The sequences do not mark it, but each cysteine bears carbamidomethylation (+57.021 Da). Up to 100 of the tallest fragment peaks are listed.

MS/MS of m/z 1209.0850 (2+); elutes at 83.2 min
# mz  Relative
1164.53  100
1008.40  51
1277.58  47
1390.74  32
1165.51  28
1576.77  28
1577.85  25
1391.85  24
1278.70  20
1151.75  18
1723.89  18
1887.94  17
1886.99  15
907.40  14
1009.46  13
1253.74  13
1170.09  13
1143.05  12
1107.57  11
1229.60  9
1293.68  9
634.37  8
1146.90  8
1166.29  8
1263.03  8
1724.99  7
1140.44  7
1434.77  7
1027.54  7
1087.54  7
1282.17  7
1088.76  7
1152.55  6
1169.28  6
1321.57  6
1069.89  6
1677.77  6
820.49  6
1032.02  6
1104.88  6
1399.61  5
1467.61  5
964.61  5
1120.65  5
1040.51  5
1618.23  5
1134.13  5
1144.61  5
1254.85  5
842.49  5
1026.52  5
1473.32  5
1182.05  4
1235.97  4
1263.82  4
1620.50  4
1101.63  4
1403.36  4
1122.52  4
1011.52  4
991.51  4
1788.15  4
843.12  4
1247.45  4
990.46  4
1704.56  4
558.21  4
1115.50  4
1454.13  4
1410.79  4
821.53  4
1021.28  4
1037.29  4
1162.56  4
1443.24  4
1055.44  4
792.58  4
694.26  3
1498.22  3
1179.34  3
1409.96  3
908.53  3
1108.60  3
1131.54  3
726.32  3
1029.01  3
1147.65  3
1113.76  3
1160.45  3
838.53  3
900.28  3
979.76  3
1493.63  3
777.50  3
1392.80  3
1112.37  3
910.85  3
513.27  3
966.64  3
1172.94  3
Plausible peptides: {"DKTADYFWLIGVTSWGKGCGR": 0.99}
Mods: only the fixed ones | Error: -3.3 ppm | Intensity explained: 63% | Protein's organism: Gallus gallus
Ions assigned: 513.27 -> b5-H2O; 634.37 -> y6; 694.26 -> b6; 820.49 -> y7; 821.53 -> y7 isotope; 907.40 -> y8; 908.53 -> y8 isotope; 990.46 -> y9-H2O; 991.51 -> y9-NH3; 1008.40 -> y9; 1027.54 -> b8; 1087.54 -> y19++; 1107.57 -> y10; 1108.60 -> y10 isotope; 1122.52 -> b9-H2O; 1143.05 -> y20-H2O++ or y20-NH3++; 1151.75 -> y20++; 1164.53 -> y11; 1165.51 -> y11 isotope; 1253.74 -> b10; 1254.85 -> b10 isotope; 1277.58 -> y12; 1278.70 -> y12 isotope; 1293.68 -> b11-NH3; 1390.74 -> y13; 1391.85 -> y13 isotope; 1576.77 -> y14; 1577.85 -> y14 isotope; 1723.89 -> y15; 1724.99 -> y15 isotope; 1886.99 -> y16; 1887.94 -> y16 isotope

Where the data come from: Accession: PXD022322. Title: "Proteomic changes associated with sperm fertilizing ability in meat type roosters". The sample under study is from Gallus gallus. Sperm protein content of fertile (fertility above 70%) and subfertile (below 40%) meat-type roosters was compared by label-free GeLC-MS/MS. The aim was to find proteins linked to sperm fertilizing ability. Sperm proteins separated by SDS-PAGE, gel slices reduced, alkylated, trypsin digested; nanoLC (C18, 90 min gradient) on LTQ Orbitrap Velos, positive DDA, CID, triplicate injections. Experimental condition: material: spermatozoa. The digesting enzyme was trypsin. Instrument for these spectra: LTQ Orbitrap Velos. Fragment tolerance: 0.5 m/z.